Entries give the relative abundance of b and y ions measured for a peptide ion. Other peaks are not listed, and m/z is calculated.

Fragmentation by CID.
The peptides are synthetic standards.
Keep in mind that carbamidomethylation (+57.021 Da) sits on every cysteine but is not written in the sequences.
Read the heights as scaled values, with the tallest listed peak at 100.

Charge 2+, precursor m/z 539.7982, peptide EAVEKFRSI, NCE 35
201.09 13 b2+
219.13 2 y2+
300.16 7 b3+
325.70 13 y5++
375.24 26 y3+
390.22 13 y6++
429.20 7 b4+
430.73 20 b7++
439.76 63 y7++
474.25 72 b8++
475.28 50 y8++
522.30 100 y4+
650.40 65 y5+
704.36 4 b6+
779.44 54 y6+
860.46 2 b7+
878.51 11 y7+

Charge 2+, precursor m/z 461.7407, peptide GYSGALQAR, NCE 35
175.12 4 y1+
221.09 30 b2+
246.16 22 y2+
308.12 26 b3+
351.70 52 y7++
374.21 39 y3+
436.18 30 b5+
487.30 52 y4+
549.27 22 b6+
558.34 13 y5+
615.36 39 y6+
677.33 13 b7+
702.39 100 y7+
748.36 9 b8+

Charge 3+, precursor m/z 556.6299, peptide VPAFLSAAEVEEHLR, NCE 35
197.13 6 b2+
288.20 6 y2+
391.71 17 y6++
425.26 17 y3+
491.75 11 y8++
527.27 11 y9++
528.32 11 b5+
570.79 28 y10++
627.33 33 y11++
683.35 28 y5+
690.84 6 b13++
700.86 83 y12++
736.38 100 y13++
782.42 11 y6+
784.91 100 y14++
886.47 17 b9+